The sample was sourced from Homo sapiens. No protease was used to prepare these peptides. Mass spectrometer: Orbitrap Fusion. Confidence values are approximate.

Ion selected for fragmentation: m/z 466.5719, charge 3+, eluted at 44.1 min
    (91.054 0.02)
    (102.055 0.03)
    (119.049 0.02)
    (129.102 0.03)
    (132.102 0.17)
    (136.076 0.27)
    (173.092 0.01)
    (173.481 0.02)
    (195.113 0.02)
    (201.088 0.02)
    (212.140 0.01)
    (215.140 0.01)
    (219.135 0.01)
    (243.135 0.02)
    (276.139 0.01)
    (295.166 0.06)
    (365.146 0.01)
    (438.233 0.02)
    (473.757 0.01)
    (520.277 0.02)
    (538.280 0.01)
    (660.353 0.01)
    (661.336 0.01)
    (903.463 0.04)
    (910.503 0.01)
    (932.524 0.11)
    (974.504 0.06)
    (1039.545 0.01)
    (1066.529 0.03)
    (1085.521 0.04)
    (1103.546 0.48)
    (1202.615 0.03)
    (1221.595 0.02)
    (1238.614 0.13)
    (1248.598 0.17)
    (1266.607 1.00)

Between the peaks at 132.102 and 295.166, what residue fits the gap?
The gap comes to 163.064. The residue that fits is tyrosine (Y), residue mass 163.063.

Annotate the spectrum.
132.102 -> y1+ | 295.166 -> y2+ | 276.139 -> b2+ | 661.336 -> b5+ | 903.463 -> b7+ | 974.504 -> b8+ | 1103.546 -> b9+ | 1266.607 -> b10+ | 212.140 -> b2-CH4SO+ | 910.503 -> b8-CH4SO+ | 1039.545 -> b9-CH4SO+ | 1202.615 -> b10-CH4SO+ | 1248.598 -> b10-H2O+ | 1238.614 -> a10+ | 173.092 -> internal EA-CO | 201.088 -> internal EA | 215.140 -> internal EL-CO | 243.135 -> internal EL | 102.055 -> immonium E | 136.076 -> immonium Y

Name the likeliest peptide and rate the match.
KM(ox)KQELEAEYL
Chance of being right: 0.99

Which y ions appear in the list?
y1 and y2.

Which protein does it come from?
Sorting nexin-5 (SNX5, Q9Y5X3), residues 123 to 133; it is shared, with other genes numbering 2.

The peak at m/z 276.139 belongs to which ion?
m/z 276.139 is b2+: the first 2 residues (KM), charge 1+.

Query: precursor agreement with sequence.
m/z (calc) = 466.5709; error = +2.2 ppm.